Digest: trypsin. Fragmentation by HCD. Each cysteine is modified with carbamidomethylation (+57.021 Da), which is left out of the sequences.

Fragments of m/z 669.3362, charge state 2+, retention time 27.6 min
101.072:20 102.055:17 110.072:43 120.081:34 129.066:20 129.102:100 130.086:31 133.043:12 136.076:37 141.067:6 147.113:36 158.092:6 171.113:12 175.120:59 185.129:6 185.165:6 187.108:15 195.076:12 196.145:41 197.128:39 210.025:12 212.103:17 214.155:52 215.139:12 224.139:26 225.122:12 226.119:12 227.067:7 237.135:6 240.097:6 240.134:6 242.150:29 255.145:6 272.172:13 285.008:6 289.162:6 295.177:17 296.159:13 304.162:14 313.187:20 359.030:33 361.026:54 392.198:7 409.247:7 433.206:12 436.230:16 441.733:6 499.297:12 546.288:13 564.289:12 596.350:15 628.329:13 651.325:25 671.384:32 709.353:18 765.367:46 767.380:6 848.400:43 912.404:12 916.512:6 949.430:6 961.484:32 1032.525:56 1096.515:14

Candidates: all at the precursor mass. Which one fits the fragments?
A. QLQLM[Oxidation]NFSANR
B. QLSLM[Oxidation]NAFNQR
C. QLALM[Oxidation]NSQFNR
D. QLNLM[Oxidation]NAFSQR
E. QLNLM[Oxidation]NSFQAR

QLALM[Oxidation]NSQFNR, listed as C. b and y ions matched: 4 for A, 4 for B, 10 for C, 3 for D and 3 for E.

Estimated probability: 0.99
Fragment annotation:
a1: 101.072
Imm-F: 120.081
y1-NH3: 158.092
y1: 175.120
a2: 214.155
b2-H2O: 224.139
b2-NH3: 225.122
b2: 242.150
y2: 289.162
b3-H2O: 295.177
b3-NH3: 296.159
b3: 313.187
b4-NH3: 409.247
y3: 436.230
y4: 564.289
y5: 651.325
y6: 765.367
y7-CH4SO: 848.400
y7: 912.404
y8-CH4SO: 961.484
y9-CH4SO: 1032.525
y9: 1096.515